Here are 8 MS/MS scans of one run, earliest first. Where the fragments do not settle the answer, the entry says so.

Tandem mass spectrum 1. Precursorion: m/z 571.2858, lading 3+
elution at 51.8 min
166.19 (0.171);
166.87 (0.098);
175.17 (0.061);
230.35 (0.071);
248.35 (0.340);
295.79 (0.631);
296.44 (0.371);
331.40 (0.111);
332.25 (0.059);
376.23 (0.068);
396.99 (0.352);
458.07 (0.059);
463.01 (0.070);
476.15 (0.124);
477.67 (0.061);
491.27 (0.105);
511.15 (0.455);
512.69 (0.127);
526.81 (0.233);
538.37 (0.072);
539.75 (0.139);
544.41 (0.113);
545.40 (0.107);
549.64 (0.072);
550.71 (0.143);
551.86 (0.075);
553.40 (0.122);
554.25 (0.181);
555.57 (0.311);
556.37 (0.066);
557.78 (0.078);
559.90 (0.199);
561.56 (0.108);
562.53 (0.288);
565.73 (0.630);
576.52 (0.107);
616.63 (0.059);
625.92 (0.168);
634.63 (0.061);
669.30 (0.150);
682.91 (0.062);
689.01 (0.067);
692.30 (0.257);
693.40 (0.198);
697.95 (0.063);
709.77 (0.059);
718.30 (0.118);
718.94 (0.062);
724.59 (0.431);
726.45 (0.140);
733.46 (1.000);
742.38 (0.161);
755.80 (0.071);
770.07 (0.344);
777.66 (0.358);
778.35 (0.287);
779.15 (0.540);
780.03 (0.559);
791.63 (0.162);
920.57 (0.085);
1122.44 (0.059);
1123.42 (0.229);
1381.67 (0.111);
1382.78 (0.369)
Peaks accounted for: 166.19 is y2^2, 175.17 is y1, 295.79 is y5^2, 331.40 is y2, 396.99 is y7^2, 476.15 is b2, 511.15 is y9^2, 692.30 is b4, 791.63 is b5, 920.57 is b6, 1122.44 is b8, 1381.67 is b11
Sequences that fit:
#1 (+229.16)-FVSQ(+0.98)VESDSGDRR, 95%
Modified residues: a TMT 6/10/11-plex tag on the N-terminus and deamidation on Q4; Monoisotopic mass: 1710.8376 Da; Backbone bonds with an ion: 7 of 12; Organism: Mus musculus

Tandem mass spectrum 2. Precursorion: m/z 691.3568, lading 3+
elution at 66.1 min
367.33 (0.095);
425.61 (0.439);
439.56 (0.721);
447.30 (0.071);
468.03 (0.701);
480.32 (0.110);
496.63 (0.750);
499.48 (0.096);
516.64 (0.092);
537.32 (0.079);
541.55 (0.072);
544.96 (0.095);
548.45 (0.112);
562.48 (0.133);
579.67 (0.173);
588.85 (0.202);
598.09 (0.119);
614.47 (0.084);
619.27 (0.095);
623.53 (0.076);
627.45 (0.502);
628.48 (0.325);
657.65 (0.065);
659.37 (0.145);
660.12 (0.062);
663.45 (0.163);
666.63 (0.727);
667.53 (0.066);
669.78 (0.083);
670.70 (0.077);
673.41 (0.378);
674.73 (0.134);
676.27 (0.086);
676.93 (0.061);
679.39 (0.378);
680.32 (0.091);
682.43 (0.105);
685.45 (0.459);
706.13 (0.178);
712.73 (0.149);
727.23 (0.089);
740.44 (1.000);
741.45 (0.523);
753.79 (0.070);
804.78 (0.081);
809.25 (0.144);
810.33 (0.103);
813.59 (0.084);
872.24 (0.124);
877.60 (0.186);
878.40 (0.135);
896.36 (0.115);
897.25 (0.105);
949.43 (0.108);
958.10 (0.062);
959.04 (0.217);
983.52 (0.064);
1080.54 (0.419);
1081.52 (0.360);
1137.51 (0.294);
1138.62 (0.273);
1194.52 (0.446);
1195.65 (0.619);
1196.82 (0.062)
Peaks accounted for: 439.56 is b6^2, 447.30 is y4, 468.03 is b7^2, 496.63 is b8^2, 499.48 is b3, 544.96 is b9^2, 598.09 is y13^2, 619.27 is y6, 627.45 is b4, 666.63 is y14^2, 727.23 is b13^2, 740.44 is b5, 741.45 is b5 isotope, 809.25 is y8, 872.24 is y18^2, 877.60 is b6, 896.36 is y9, 983.52 is y10, 1080.54 is y11, 1081.52 is y11 isotope, 1137.51 is y12, 1194.52 is y13
Sequences that fit:
#1 [+229.1629]-VLGQLHGGPSSCSATGTNR selected as M+1, 85%
#2 none of these, 15%
Organism: Achromobacter lyticus

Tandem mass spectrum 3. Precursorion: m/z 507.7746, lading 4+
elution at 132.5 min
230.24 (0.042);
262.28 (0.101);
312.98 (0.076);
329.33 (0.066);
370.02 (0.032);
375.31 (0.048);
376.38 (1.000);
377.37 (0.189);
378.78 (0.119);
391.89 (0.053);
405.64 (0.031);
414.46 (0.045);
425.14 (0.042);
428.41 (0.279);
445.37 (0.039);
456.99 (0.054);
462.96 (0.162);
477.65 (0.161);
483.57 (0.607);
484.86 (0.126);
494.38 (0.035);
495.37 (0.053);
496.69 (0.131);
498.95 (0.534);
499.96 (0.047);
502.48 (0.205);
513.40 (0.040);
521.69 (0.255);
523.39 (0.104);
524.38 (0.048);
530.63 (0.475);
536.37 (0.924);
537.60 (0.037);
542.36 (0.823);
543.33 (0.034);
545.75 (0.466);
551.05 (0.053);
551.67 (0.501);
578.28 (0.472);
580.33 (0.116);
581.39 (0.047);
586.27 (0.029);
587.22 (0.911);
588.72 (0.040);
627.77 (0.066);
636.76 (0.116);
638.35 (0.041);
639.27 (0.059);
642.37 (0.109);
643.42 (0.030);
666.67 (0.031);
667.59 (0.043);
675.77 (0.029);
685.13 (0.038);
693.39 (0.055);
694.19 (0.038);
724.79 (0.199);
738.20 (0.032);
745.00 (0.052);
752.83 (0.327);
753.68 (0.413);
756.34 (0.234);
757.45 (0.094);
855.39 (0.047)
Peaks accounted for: no assignments
Sequences that fit: unidentified

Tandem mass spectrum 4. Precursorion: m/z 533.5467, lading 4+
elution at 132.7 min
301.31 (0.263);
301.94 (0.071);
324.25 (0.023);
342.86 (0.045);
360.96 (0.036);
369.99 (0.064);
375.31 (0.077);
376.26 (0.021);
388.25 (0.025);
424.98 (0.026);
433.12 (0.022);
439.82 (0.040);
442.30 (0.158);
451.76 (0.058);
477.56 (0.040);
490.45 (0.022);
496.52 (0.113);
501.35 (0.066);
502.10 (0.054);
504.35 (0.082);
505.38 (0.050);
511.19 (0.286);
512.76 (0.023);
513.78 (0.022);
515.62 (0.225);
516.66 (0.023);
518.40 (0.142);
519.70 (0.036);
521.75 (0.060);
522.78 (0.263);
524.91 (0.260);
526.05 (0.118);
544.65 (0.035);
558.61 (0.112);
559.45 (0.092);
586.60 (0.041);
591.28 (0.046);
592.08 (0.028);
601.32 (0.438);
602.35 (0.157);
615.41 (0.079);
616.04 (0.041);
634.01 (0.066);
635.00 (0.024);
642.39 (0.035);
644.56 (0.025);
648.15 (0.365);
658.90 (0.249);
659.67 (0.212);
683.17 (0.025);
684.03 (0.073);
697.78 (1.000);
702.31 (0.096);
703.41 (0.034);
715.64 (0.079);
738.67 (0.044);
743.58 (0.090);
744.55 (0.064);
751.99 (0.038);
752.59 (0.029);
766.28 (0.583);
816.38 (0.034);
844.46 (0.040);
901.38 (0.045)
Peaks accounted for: no assignments
Sequences that fit: no confident match

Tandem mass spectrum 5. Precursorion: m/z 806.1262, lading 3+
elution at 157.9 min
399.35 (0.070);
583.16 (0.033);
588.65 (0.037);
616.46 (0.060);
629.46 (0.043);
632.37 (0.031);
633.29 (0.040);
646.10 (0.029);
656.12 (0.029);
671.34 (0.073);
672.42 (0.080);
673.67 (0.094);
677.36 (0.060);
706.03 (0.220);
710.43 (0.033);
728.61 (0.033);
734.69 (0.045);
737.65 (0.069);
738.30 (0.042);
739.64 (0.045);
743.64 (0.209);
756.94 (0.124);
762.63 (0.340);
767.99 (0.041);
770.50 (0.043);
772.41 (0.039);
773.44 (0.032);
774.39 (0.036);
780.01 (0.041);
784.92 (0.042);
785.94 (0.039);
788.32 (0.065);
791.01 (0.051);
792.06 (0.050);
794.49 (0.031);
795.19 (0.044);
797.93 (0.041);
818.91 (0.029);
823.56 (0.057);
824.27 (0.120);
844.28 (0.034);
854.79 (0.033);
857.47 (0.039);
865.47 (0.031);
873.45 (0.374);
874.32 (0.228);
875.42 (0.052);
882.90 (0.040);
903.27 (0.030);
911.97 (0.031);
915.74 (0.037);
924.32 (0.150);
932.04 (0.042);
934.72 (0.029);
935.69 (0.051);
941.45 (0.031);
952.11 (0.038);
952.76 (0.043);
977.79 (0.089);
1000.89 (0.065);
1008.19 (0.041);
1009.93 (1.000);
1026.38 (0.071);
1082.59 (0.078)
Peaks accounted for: no assignments
Sequences that fit: none found

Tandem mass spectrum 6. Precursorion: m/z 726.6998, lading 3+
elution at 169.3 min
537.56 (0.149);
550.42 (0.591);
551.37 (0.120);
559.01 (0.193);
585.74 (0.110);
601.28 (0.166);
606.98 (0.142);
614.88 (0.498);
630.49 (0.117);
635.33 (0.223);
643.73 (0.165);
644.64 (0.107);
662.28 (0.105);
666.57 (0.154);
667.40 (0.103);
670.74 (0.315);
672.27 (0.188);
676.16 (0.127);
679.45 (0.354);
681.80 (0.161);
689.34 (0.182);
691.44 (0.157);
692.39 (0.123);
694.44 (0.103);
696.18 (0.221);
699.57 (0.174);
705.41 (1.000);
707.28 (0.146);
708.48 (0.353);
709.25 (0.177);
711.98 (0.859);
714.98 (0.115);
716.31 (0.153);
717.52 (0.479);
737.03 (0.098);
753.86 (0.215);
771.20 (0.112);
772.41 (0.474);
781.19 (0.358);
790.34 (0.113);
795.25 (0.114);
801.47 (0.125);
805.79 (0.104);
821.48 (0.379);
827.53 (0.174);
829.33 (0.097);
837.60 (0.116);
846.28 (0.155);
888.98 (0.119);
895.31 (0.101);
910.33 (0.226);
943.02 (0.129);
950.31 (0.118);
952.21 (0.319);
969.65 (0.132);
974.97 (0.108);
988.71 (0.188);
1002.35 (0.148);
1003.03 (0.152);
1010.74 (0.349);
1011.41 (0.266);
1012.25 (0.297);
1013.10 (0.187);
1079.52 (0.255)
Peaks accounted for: no assignments
Sequences that fit: no reliable match

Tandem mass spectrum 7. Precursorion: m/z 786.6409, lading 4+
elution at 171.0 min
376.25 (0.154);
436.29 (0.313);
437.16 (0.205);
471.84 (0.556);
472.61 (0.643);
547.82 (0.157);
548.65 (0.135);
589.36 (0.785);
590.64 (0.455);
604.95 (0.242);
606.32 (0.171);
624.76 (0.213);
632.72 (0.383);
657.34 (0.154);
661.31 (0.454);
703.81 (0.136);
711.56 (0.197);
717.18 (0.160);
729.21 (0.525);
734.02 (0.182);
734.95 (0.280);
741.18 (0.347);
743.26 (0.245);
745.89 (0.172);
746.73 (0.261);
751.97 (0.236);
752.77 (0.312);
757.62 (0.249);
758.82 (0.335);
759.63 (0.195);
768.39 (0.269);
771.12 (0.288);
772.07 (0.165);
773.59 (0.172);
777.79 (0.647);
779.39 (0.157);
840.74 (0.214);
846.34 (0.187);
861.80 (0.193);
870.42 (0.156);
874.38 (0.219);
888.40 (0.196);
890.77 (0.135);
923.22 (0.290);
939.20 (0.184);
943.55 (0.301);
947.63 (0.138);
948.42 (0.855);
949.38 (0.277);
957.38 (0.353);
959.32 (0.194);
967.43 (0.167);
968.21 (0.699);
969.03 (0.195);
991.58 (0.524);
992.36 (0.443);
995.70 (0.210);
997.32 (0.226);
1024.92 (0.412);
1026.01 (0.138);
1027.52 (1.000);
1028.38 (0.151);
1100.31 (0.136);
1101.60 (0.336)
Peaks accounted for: 376.25 is y1, 589.36 is b3, 606.32 is y3, 734.95 is y17^3, 757.62 is b5, 959.32 is y6, 967.43 is b16^2, 1024.92 is b17^2, 1101.60 is y17^2
Sequences that fit:
#1 (+229.16)-FVLPANAFASPLQNPDNHCFCTEK(+229.16) with a sodium ion in place of a proton (+21.982 Da); the site is not settled, 40%
#2 none of these, 60%

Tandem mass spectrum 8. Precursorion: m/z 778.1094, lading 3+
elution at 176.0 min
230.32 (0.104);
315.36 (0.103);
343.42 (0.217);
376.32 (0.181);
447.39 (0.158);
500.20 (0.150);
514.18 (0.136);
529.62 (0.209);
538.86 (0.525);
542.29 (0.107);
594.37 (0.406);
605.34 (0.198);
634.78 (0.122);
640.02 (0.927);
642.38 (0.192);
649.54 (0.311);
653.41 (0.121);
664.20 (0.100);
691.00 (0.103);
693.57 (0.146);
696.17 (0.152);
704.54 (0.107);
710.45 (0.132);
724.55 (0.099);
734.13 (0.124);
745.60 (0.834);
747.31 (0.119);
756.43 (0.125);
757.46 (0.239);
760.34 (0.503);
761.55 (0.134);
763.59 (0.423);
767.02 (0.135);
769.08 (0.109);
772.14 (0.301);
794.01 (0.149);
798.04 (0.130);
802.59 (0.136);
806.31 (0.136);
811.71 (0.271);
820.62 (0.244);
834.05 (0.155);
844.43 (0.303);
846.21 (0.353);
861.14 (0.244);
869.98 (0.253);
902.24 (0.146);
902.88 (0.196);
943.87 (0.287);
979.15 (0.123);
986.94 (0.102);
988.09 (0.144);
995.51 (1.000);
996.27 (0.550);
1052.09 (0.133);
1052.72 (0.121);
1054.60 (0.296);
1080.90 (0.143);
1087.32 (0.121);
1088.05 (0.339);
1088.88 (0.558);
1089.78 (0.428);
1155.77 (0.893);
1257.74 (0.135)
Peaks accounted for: 315.36 is a1, 343.42 is b1, 376.32 is y1, 447.39 is y2, 594.37 is y3, 640.02 is b10^2, 642.38 is b3, 693.57 is y4, 745.60 is y12^2, 772.14 is prec-H2O^3, 802.59 is y13^2, 811.71 is b13-H2O^2, 820.62 is b13^2, 846.21 is y14^2, 861.14 is b14-H2O^2, 869.98 is b14^2, 902.88 is y15^2, 943.87 is b15^2, 979.15 is b16^2, 995.51 is y16^2, 1052.72 is b8-H2O, 1054.60 is y7
Sequences that fit:
#1 (+229.16)-IWISNGGLADIFTVFAK(+229.16) + a sodium ion in place of a proton (+21.982 Da) (site open), 90%
Organism: Mus musculus

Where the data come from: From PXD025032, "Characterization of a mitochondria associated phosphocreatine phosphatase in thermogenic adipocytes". Taxon: Mus musculus. The study asks what enzyme drives futile creatine cycling in thermogenic fat cells. A purified mitochondrial fraction with phosphocreatine hydrolase activity was analysed by quantitative proteomics, identifying TNAP, and adipose tissue from mice with adipocyte TNAP depletion was compared with controls. Samples were TMTpro-multiplexed, so each run holds several conditions. The digest was prepared with trypsin. The peptide ions were fragmented by CID; the mass spectrometer was Orbitrap Fusion Lumos. Expect fragment mass errors of up to 0.5 m/z.